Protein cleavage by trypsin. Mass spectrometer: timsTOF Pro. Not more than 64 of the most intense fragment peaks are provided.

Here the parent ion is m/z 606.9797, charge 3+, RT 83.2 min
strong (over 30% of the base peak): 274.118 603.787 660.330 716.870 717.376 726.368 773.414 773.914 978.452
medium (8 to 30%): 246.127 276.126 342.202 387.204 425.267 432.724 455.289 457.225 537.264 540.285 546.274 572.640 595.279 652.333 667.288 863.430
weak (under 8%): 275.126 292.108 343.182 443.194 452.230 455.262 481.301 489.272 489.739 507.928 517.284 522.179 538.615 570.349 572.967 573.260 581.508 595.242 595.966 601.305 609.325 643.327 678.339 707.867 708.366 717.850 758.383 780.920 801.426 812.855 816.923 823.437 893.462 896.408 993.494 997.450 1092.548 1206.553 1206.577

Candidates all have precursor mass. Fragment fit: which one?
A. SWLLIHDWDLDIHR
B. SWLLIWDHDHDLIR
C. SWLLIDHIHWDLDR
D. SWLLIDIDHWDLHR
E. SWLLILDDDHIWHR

SWLLIDIDHWDLHR, listed as D. Matching the b and y ions to the spectrum gives 9 for A, 7 for B, 8 for C, 14 for D and 10 for E.

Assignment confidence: secure, 99%
Fragment assignments: 660.330 = y10^2+, 773.914 = y12^2+ 13C, 773.414 = y12^2+, 726.368 = y5, 717.376 = y11^2+ 13C, 716.870 = y11^2+, 978.452 = y7, 274.118 = b2, 603.787 = y9^2+, 863.430 = y6, 342.202 = internal LID, 246.127 = a2, 540.285 = y4, 546.274 = y8^2+, 455.289 = internal LLID, 537.264 = y8-18^2+, 387.204 = b3, 425.267 = y3, 595.279 = y9-17^2+, 708.366 = y5-18, 489.739 = y7^2+, 601.305 = p-17^3+, 707.867 = y11-18^2+, 1206.553 = y9